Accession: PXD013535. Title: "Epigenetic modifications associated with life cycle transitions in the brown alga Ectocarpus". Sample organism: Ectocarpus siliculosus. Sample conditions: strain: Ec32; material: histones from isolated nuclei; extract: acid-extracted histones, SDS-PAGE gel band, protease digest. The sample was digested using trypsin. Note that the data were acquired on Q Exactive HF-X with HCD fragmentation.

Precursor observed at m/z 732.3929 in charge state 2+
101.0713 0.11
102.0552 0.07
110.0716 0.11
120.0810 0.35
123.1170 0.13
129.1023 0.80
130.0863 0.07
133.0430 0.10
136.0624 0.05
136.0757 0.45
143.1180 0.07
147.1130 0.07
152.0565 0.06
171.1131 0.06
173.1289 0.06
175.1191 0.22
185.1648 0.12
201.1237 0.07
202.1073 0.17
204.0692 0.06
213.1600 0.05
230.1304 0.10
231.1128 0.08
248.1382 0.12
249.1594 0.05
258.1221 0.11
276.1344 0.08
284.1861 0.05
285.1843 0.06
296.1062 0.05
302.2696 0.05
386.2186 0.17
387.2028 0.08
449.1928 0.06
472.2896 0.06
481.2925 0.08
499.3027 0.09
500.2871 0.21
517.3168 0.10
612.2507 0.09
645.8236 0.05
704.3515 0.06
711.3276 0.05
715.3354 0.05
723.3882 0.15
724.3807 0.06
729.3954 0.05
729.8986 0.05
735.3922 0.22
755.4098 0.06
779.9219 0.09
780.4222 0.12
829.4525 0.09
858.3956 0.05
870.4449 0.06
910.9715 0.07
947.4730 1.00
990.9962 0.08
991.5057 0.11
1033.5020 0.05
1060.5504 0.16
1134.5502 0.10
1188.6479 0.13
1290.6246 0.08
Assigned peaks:
947.4730 y7
120.0810 immonium F
735.3922 y5
175.1191 y1
500.2871 b4-NH3
386.2186 b3-H2O
1060.5504 y8
723.3882 precursor-H2O^2+
1188.6479 y9
248.1382 a2
101.0713 a1
258.1221 b2-H2O
517.3168 b4
499.3027 b4-H2O
387.2028 b3-NH3
276.1344 b2
729.3954 b6
Potential peptides:
- QFKIPDWFLNR | 99%
PTMs: none
Elemental formula: C71H102N18O16
Calculated monoisotopic mass: 1462.7721 Da
Precursor mass error: -0.6 ppm
Explained intensity: 42%
Observed mass: 1462.771 Da
Residues whose order the peaks leave open: Q1-F2, P5-D6, W7-N10